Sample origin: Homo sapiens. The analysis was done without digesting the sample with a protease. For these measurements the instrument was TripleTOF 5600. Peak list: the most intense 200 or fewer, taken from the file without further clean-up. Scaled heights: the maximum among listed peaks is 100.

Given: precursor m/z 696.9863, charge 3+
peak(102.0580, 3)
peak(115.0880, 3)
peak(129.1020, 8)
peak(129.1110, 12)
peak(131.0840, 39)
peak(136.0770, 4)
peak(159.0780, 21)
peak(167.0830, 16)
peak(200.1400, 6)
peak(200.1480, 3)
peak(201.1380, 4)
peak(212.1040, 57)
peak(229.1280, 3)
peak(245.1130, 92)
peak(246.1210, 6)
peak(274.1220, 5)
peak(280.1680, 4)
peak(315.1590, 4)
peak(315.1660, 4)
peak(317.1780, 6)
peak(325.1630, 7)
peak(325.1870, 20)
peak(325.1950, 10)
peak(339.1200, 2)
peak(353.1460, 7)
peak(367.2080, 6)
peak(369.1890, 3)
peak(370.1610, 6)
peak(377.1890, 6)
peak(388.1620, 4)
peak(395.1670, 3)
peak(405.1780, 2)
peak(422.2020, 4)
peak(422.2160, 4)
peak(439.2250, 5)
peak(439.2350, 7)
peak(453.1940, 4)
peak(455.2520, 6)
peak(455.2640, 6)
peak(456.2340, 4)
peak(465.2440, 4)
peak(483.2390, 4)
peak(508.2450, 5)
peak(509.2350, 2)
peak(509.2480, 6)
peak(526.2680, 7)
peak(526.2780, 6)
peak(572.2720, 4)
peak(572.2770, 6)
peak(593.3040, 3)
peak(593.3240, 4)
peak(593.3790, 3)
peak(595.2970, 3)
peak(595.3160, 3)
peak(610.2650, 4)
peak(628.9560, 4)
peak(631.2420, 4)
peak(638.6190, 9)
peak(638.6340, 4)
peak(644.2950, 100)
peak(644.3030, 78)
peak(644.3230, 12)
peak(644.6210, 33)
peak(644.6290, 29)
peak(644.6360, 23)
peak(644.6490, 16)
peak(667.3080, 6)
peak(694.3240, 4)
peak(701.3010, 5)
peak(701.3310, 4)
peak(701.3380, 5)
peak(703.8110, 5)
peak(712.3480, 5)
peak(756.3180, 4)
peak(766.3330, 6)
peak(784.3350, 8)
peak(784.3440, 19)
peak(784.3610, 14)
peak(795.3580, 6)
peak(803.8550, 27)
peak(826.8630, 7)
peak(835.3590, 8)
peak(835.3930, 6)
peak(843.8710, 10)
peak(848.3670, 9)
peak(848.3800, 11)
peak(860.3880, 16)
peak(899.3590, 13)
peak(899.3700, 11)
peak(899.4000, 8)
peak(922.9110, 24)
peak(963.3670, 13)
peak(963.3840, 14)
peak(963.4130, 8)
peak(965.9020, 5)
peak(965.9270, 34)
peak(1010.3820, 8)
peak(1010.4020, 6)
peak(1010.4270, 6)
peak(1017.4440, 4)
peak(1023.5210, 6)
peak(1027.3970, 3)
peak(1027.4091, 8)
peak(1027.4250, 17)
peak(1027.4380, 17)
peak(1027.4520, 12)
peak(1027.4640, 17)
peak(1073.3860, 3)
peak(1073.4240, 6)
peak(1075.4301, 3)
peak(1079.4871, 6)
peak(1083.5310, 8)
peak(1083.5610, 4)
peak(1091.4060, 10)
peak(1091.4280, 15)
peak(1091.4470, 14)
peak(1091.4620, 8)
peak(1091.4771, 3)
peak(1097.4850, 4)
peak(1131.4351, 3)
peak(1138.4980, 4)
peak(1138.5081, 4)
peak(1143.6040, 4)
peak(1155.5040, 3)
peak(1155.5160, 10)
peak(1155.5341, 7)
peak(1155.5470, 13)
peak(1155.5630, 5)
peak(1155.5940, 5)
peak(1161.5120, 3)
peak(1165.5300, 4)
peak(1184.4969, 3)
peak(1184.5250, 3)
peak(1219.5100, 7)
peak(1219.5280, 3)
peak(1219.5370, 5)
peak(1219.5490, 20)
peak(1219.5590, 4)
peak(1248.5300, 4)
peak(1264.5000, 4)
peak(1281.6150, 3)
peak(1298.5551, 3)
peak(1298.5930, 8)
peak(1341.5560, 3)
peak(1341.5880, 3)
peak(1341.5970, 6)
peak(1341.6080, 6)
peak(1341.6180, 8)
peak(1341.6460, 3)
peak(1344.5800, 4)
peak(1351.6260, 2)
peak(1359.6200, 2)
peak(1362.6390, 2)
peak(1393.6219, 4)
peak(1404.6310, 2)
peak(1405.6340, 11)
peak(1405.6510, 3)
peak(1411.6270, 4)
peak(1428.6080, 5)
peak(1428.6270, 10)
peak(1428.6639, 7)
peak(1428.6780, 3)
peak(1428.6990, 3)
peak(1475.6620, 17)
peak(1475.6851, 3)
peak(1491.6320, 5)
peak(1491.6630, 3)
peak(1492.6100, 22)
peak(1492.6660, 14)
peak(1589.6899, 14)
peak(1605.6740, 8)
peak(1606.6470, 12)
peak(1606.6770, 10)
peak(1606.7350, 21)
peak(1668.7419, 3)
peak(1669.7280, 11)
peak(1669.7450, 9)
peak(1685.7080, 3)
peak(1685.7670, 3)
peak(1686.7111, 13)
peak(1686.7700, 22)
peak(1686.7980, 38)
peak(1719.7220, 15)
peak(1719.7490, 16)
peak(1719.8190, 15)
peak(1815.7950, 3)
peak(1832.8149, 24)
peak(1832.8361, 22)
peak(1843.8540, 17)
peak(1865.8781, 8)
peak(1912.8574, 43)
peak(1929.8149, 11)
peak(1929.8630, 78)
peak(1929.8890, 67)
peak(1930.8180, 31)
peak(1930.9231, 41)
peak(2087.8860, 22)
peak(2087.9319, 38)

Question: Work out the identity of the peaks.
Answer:
  245.1130 y2
  572.2770 y5
  701.3310 y6
  848.3670 y7
  963.3840 y8
  1091.4470 y9
  1219.5490 y10
  610.2650 y10^2
  1405.6340 y11
  1492.6660 y12
  1606.6770 y13
  803.8550 y13^2
  1719.7490 y14
  860.3880 y14^2
  965.9270 y16^2
  644.2950 y16^3
  159.0780 b2
  922.9110 b16^2
  784.3610 y7-64
  1027.4380 y9-64
  1073.4240 y9-18
  1155.5341 y10-64
  1341.6180 y11-64
  1589.6899 y13-17
  1815.7950 y15-18
  1912.8574 y16-18
  353.1460 b4-17
  465.2440 b5-18
  667.3080 b7-17
  131.0840 a2
  315.1660 internal-LNS
  325.1870 internal-PNL
  388.1620 internal-NSW

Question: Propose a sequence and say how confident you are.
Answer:
1) SAPNLNSWKQDM(+15.99)ERGNPE, 99%